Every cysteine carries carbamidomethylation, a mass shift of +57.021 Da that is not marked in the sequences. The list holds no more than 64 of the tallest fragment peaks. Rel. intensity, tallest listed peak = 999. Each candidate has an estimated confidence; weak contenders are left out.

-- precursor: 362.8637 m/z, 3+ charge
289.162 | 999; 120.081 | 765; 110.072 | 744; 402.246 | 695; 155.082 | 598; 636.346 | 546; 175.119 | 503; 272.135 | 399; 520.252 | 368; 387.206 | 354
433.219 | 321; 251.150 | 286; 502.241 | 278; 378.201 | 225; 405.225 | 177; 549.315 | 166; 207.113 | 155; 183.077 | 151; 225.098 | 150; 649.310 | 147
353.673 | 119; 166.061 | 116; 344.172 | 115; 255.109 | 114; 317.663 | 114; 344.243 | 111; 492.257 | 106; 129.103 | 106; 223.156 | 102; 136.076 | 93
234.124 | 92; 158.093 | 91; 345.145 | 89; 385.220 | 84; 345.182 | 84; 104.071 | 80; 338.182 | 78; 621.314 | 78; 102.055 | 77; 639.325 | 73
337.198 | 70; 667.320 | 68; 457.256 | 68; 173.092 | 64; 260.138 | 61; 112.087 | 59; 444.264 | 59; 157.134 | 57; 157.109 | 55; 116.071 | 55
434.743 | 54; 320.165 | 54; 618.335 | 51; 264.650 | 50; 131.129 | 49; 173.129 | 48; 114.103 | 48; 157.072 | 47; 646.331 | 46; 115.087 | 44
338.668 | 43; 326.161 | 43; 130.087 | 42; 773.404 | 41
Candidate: EALHSFLNR 0.99
Modifications: none
Elemental formula: C48H75N15O14
Theoretical neutral mass: 1085.5618 Da
Share of listed intensity explained: 67%
Bonds covered: 6 of 8
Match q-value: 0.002
Taxon: Saccharomyces cerevisiae
Order taken from the database: E1-L3
Labelled peaks:
289.162 | 999 [y2]; 120.081 | 765 [imm. F]; 110.072 | 744 [imm. H]; 402.246 | 695 [y3]; 155.082 | 598 [?]; 636.346 | 546 [y5]; 175.119 | 503 [y1]; 272.135 | 399 [y2-17]; 520.252 | 368 [b5-18]; 387.206 | 354 [y6(2+)]
433.219 | 321 [b4-18]; 251.150 | 286 [int LH]; 502.241 | 278 [?]; 378.201 | 225 [y6-18(2+)]; 405.225 | 177 [?]; 549.315 | 166 [y4]; 207.113 | 155 [?]; 183.077 | 151 [b2-18]; 225.098 | 150 [int HS]; 649.310 | 147 [?]
353.673 | 119 [?]; 166.061 | 116 [?]; 344.172 | 115 [?]; 255.109 | 114 [?]; 317.663 | 114 [?]; 344.243 | 111 [?]; 492.257 | 106 [?]; 129.103 | 106 [?]; 223.156 | 102 [int LH-28]; 136.076 | 93 [?]
234.124 | 92 [?]; 158.093 | 91 [y1-17]; 345.145 | 89 [?]; 385.220 | 84 [y3-17]; 345.182 | 84 [?]; 104.071 | 80 [?]; 338.182 | 78 [int LHS]; 621.314 | 78 [?]; 102.055 | 77 [a1]; 639.325 | 73 [?]
337.198 | 70 [?]; 667.320 | 68 [b6-18]; 457.256 | 68 [?]; 173.092 | 64 [a2]; 260.138 | 61 [?]; 112.087 | 59 [imm. R-17]; 444.264 | 59 [?]; 157.134 | 57 [?]; 157.109 | 55 [y1-18]; 116.071 | 55 [?]
434.743 | 54 [y7-18(2+)]; 320.165 | 54 [?]; 618.335 | 51 [y5-18]; 264.650 | 50 [?]; 131.129 | 49 [?]; 173.129 | 48 [?]; 114.103 | 48 [?]; 157.072 | 47 [?]; 646.331 | 46 [?]; 115.087 | 44 [?]
338.668 | 43 [?]; 326.161 | 43 [?]; 130.087 | 42 [?]; 773.404 | 41 [y6]

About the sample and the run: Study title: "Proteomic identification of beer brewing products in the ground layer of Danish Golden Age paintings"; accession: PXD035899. Recorded for this sample: material: painting ground layer (canvas). Protein digestion was performed with trypsin. Fragmentation: HCD; instrument: Q Exactive HF.